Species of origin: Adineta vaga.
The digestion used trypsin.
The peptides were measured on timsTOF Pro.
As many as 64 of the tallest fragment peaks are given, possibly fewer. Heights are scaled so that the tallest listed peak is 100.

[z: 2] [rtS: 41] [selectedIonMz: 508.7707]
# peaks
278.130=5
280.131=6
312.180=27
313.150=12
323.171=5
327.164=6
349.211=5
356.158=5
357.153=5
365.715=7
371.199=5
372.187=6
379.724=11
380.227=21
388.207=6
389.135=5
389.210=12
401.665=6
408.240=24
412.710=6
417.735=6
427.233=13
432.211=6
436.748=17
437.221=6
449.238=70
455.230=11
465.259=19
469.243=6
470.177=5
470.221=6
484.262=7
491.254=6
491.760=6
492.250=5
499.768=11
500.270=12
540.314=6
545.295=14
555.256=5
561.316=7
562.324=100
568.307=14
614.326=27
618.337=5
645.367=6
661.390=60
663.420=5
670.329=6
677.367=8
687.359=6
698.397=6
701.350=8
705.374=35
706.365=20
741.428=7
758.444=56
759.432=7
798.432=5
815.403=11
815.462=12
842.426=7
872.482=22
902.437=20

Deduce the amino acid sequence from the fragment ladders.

The 2+ precursor at m/z 508.7707 corresponds to a neutral mass of 1015.527 Da.

The y series goes from the C-terminus, and its starting value is water plus a proton (19.018):
y2 312.180: +293.162 = tentatively H + R, order unknown
y3 449.238: +137.058 = H
y4 562.324: +113.086 = L/I
y5 661.390: +99.066 = V
y6 758.444: +97.054 = P
y7 815.462: +57.018 = G
y8 872.482: +57.020 = G
Mass difference, last y ion to MH+: 144.05 = tentatively G + S, order unknown

b fragments, read from the N-terminus, starting with one proton (1.007):
b? 356.158: +355.151 = residues left unassigned
b? 455.230: +99.072 = V
b? 568.307: +113.077 = L/I
b? 705.374: +137.067 = H
b? 842.426: +137.052 = H
Whole peptide (MH+, less water) minus the last b ion: 156.10 = R

Partial sequence: <144.05>GGPVLHHR. Each L may be isoleucine.

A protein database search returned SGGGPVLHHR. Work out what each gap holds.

The gap of 144.05 is SG, calculated 144.053.
Whole peptide: calculated 1015.531 Da, measured 1015.527.

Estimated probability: 0.99
Ion assignments:
* 312.18 = y2
* 356.16 = b5
* 379.72 = y6 2+
* 408.24 = y7 2+
* 412.71 = b9-H2O 2+
* 427.23 = a6
* 432.21 = y3-NH3
* 436.75 = y8 2+
* 437.22 = b6-H2O
* 449.24 = y3
* 455.23 = b6
* 465.26 = y9 2+
* 499.77 = precursor-H2O 2+
* 500.27 = precursor-H2O 2+ isotope
* 540.31 = a7
* 545.30 = y4-NH3
* 562.32 = y4
* 568.31 = b7
* 661.39 = y5
* 687.36 = b8-H2O
* 705.37 = b8
* 741.43 = y6-NH3
* 758.44 = y6
* 798.43 = y7-NH3
* 815.46 = y7
* 842.43 = b9
* 872.48 = y8